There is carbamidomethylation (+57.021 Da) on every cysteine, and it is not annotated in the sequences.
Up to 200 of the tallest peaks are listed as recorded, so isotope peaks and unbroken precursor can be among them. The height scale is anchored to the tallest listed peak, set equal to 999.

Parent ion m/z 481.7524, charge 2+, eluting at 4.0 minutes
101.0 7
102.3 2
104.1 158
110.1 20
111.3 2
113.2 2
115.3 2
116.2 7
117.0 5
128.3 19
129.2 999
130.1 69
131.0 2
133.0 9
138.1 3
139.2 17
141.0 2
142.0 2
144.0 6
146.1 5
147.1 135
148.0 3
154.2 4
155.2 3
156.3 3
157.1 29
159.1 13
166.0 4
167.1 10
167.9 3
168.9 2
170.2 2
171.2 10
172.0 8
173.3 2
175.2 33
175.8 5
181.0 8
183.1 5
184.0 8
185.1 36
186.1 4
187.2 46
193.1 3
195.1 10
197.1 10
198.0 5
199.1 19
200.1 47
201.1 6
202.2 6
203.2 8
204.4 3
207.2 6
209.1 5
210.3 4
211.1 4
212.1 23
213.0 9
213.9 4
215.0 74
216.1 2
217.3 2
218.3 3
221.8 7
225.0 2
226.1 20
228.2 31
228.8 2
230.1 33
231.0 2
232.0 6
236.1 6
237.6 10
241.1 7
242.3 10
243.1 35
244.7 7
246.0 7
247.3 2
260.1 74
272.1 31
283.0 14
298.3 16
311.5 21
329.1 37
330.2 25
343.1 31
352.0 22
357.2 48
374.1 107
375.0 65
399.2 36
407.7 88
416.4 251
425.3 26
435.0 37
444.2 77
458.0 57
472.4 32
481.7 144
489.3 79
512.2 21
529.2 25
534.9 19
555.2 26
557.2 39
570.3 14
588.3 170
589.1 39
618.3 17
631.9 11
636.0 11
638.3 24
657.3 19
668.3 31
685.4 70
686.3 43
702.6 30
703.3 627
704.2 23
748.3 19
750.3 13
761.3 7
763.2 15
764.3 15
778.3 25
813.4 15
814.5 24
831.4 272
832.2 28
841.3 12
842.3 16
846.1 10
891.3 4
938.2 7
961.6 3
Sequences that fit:
1. MKDVDNLK 99%
Calculated mass: 961.4903 Da | Mass error: -0.0 ppm | Bonds covered: 6 of 7 | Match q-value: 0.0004 | Precursor neutral mass: 961.490 Da
Annotated peaks: 129.2 (y1-H2O) | 147.1 (y1) | 374.1 (y3) | 407.7 (y7-H2O^2 or y7-NH3^2) | 416.4 (y7^2) | 489.3 (y4) | 588.3 (y5) | 703.3 (y6) | 704.2 (y6 iso1) | 814.5 (y7-NH3) | 831.4 (y7) | 832.2 (y7 iso1)

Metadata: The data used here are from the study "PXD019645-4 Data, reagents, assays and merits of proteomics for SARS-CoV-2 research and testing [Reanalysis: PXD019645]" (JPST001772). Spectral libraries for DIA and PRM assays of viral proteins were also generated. The proteins had been digested by trypsin. Recorded on Orbitrap Fusion Lumos. Fragment masses are of low resolution, good to about 0.5 m/z.